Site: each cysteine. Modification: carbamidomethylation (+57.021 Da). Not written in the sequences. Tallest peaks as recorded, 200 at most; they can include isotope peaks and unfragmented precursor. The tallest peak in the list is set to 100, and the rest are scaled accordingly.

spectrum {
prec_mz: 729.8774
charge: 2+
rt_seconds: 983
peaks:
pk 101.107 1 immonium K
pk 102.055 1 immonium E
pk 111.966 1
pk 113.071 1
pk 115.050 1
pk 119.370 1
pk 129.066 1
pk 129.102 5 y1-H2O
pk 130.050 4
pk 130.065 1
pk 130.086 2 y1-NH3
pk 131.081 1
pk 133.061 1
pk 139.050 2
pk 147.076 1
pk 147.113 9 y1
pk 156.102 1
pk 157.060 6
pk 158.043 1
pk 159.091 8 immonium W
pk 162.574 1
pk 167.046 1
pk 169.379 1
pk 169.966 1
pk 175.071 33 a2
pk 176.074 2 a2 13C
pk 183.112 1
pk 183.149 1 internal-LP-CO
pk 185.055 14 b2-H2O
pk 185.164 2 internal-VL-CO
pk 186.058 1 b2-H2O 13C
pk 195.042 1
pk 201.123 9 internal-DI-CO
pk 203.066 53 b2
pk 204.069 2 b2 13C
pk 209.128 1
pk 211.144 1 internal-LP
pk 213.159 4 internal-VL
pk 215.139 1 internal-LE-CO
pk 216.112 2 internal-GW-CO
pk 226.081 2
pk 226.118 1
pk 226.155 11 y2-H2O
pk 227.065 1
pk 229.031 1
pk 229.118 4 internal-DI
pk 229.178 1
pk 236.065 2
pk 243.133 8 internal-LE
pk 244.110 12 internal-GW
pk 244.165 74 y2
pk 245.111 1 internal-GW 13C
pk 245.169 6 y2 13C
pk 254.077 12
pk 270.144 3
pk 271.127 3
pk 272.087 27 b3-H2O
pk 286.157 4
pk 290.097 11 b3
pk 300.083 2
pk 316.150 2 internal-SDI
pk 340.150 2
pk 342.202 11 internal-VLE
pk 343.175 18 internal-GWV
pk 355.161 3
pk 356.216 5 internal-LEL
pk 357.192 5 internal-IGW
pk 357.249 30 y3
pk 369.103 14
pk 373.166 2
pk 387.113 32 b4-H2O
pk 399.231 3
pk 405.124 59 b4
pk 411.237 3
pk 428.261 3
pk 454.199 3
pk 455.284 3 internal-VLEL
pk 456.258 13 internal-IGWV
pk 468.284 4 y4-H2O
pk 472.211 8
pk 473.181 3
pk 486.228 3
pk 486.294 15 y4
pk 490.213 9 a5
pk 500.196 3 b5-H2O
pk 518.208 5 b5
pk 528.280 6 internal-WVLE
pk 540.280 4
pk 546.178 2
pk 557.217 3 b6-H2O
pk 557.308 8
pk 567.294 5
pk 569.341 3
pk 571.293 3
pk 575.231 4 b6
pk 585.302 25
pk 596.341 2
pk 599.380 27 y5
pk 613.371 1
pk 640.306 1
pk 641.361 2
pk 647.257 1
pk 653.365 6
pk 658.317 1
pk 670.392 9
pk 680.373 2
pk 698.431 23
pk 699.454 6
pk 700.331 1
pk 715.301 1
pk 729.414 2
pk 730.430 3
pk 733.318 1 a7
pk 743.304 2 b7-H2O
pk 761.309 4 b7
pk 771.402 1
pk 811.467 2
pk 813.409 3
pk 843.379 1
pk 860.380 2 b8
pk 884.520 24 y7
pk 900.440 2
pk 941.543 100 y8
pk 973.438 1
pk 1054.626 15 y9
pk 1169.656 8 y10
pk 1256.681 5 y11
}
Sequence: DSSDIGWVLELPK
Estimated probability: 99%
Theoretical neutral mass: 1457.7402 Da
Precursor mass error: +0.0 ppm
Bond coverage: 11 of 12
Observed mass: 1457.740 Da

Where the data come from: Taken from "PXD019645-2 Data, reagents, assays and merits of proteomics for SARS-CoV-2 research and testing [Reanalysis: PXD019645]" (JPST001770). Proteins were digested with trypsin. The instrument used was Orbitrap Fusion Lumos.